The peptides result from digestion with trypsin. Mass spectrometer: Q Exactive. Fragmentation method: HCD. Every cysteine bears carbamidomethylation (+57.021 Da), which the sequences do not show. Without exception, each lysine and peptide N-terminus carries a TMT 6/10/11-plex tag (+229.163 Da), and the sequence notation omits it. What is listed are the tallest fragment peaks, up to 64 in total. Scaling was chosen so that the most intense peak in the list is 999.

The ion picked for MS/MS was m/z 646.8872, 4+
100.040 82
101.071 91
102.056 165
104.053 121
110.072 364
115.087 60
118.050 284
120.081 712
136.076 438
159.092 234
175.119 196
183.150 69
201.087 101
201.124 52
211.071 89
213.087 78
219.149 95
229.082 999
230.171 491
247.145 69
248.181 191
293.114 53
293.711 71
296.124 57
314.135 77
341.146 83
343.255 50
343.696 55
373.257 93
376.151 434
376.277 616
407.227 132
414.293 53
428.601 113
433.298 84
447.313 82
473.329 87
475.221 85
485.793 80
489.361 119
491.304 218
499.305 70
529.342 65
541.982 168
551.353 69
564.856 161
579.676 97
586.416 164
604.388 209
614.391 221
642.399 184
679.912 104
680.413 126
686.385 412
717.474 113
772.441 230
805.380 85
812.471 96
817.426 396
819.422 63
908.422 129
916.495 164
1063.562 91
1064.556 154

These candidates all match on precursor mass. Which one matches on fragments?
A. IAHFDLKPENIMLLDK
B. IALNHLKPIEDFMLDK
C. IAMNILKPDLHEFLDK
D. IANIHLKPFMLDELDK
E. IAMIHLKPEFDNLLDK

A; IAHFDLKPENIMLLDK. The counts of b and y ions that match are 13 for A, 5 for B, 5 for C, 5 for D and 6 for E.

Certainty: 0.99
Matched peaks:
376.277	y1
491.304	y2
604.388	y3
717.474	y4
343.255	b1
414.293	b2
551.353	b3
407.227	b5(2+)
642.399	b7(2+)
428.601	b7(3+)
812.471	b10(2+)
541.982	b10(3+)
579.676	b11(3+)
680.413	b4-18
341.146	int. PEN
102.056	imm(E)
104.053	imm(M)
110.072	imm(H)
120.081	imm(F)
230.171	tag ion